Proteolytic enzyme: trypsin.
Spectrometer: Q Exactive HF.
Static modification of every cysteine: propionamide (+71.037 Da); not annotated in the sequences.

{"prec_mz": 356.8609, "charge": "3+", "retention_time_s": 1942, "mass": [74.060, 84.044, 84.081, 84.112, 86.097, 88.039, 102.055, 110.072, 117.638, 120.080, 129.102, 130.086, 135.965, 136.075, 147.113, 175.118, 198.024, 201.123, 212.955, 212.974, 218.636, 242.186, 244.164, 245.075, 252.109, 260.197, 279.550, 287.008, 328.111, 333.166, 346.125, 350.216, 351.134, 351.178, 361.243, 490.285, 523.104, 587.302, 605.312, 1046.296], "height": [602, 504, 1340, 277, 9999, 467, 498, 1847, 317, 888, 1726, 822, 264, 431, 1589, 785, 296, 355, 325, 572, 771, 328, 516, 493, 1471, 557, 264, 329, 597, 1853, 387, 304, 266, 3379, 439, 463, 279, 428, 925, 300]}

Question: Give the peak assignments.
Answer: {"147.11": "y1 +K", "74.06": "y1(2+)", "260.20": "y2 +L", "361.24": "y3 +T", "490.29": "y4 +E", "605.31": "y5 +D", "252.11": "b2 +HN", "351.18": "b3 +V", "129.10": "y1-H2O", "130.09": "y1-NH3", "242.19": "y2-H2O", "587.30": "y5-H2O", "333.17": "b3-H2O", "245.08": "int. DE", "328.11": "int. DET-H2O", "346.13": "int. DET", "84.04": "imm(E-H2O)", "84.08": "imm(K-NH3)", "86.10": "imm(L/I)", "88.04": "imm(D)", "102.06": "imm(E)", "110.07": "imm(H)"}

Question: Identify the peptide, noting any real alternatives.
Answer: HNVIDETLK
Confidence in the match: very high
Close rivals: none in contention

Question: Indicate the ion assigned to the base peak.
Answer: m/z 86.097 is assigned as imm(L/I), that is, the immonium ion of leucine or isoleucine.

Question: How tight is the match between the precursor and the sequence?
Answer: Computed m/z 356.8610, giving -0.2 ppm error.

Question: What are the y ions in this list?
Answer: y1, y2, y3, y4 and y5.

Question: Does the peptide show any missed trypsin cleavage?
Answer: It has none.